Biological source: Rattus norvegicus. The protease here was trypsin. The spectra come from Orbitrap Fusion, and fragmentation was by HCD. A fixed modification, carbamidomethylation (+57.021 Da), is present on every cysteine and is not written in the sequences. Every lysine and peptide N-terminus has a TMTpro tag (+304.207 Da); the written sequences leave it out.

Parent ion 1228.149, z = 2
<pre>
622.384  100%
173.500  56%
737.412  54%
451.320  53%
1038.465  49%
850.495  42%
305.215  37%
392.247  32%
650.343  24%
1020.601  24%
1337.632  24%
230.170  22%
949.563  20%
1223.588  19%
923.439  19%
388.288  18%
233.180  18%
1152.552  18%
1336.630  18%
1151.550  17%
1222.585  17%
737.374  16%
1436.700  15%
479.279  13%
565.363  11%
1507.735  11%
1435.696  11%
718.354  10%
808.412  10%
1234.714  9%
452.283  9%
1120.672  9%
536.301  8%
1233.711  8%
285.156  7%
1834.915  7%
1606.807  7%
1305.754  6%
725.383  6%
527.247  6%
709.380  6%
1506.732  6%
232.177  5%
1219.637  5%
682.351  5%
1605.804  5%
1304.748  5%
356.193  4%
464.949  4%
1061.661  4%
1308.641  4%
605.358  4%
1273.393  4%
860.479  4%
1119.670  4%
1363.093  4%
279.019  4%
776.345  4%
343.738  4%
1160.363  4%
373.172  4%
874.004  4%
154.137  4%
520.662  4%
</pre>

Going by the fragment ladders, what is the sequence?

Converting the precursor at m/z 1228.149 (2+) to neutral mass gives 2454.283 Da.

y series, reading in from the C-terminus, initial value water plus a proton (19.018):
y1 451.320: +432.302 = K(+304.21)
y2 565.363: +114.043 = N
y3 622.384: +57.021 = G
y4 737.412: +115.028 = D
y5 850.495: +113.083 = L/I
y6 949.563: +99.068 = V
y7 1020.601: +71.038 = A
y8 1119.670: +99.069 = V
y9 1233.711: +114.041 = N
y10 1304.748: +71.037 = A
Last y -> MH+ (whole peptide): 1150.54 = a gap of unknown composition

The b ions, taken from the N-terminus, build up from a proton (1.007):
b1 392.247: +391.240 = S with the terminal +304.21
b2 479.279: +87.032 = S
b3 536.301: +57.022 = G
b4 650.343: +114.042 = N
b5 737.374: +87.031 = S
b6 808.412: +71.038 = A
b7 923.439: +115.027 = D
b8 1038.465: +115.026 = D
b9 1151.550: +113.085 = L/I
b10 1222.585: +71.035 = A
b11 1336.630: +114.045 = N
b12 1435.696: +99.066 = V
b13 1506.732: +71.036 = A
b14 1605.804: +99.072 = V

So the match is SSGNSADDLANVAVIDGNK, and its mass works out to 2454.285 Da. Note that the steps do not separate L from I.

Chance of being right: 99%
Peak annotations: 285.156 = internal ANV; 305.215 = tag ion; 356.193 = internal ANVA; 392.247 = b1; 451.320 = y1; 479.279 = b2; 536.301 = b3; 565.363 = y2; 605.358 = y3-NH3; 622.384 = y3; 650.343 = b4; 709.380 = a5; 737.374 = b5; 737.412 = y4; 808.412 = b6; 850.495 = y5; 923.439 = b7; 949.563 = y6; 1020.601 = y7; 1038.465 = b8; 1119.670 = y8; 1151.550 = b9; 1152.552 = b9 isotope; 1219.637 = precursor-NH3^2+; 1222.585 = b10; 1223.588 = b10 isotope; 1233.711 = y9; 1234.714 = y9 isotope; 1304.748 = y10; 1305.754 = y10 isotope; 1308.641 = a11; 1336.630 = b11; 1337.632 = b11 isotope; 1435.696 = b12; 1436.700 = b12 isotope; 1506.732 = b13; 1605.804 = b14; 1606.807 = b14 isotope